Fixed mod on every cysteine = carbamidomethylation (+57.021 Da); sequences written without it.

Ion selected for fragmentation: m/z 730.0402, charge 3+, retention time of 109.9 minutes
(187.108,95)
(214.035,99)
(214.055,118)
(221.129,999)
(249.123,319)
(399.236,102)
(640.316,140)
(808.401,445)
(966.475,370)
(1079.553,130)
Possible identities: {"TFLSDFGVELLGTPAPHGSSR": 0.90}
Mods: none | Error: +1.3 ppm | Backbone bonds with an ion: 5 of 20 | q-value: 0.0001 | Residues whose order the peaks leave open: T1-F2, L3-L10, G12-T13, P14-A15, P16-R21
What each peak is: 221.13: a2, 249.12: b2, 640.32: y6, 808.40: y8, 966.48: y10, 1079.55: y11

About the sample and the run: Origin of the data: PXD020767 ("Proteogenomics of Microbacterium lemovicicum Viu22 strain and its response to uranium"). Origin (species): Microbacterium sp. LEw-1055. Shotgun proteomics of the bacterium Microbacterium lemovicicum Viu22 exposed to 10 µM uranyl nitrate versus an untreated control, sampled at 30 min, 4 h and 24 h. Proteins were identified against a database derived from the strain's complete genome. The sample: strain: Viu22. The protein sample was treated with trypsin for digestion. Spectra were acquired on Q Exactive HF.